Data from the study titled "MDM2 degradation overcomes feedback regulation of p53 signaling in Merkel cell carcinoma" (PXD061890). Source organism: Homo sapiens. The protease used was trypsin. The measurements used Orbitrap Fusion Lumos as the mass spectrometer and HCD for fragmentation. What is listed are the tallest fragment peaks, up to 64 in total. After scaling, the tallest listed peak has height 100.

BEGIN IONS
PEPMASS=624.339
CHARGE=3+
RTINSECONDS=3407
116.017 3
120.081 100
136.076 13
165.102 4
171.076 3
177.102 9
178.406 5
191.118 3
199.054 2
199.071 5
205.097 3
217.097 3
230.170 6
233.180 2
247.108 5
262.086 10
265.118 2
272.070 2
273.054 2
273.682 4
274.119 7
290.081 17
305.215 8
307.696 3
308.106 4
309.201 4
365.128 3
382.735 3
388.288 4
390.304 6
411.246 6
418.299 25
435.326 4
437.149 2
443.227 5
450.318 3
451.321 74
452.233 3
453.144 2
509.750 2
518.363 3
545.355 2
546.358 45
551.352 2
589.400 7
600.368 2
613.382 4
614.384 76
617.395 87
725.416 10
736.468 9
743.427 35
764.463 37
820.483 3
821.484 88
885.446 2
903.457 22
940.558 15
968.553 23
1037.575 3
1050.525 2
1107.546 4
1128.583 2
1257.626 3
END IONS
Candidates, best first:
  [+304.2071]-LQAFGFC[+57.0215]EYK[+304.2071] - confident
Elemental formula: C75[13C]14H133N15[15N]4O22S
Calculated monoisotopic mass: 1869.9944 Da
Intensity explained: 89%
Bonds covered: 9 of 9
Protein: RNA-binding protein 25 (RBM25, P49756)
Neutral mass: 1869.995 Da
Peak identities: 120.081 (immonium F), 136.076 (immonium Y), 177.102 (int. FG-CO), 205.097 (int. FG), 262.086 (int. C[+57.0215]E-CO), 272.070 (int. C[+57.0215]E-H2O), 290.081 (int. C[+57.0215]E), 305.215 (whole tag), 307.696 (y2²⁺), 308.106 (int. FC[+57.0215]), 365.128 (int. GFC[+57.0215]), 390.304 (a1), 418.299 (b1), 437.149 (int. FC[+57.0215]E), 443.227 (y4-H2O²⁺), 451.321 (y1), 452.233 (y4²⁺), 453.144 (int. C[+57.0215]EY), 518.363 (a2), 546.358 (b2), 589.400 (a3), 600.368 (b3-NH3), 614.384 (y2), 617.395 (b3), 725.416 (y3-H2O), 736.468 (a4), 743.427 (y3), 764.463 (b4), 821.484 (b5), 885.446 (y4-H2O), 903.457 (y4), 940.558 (a6), 968.553 (b6), 1050.525 (y5), 1107.546 (y6), 1128.583 (b7), 1257.626 (b8)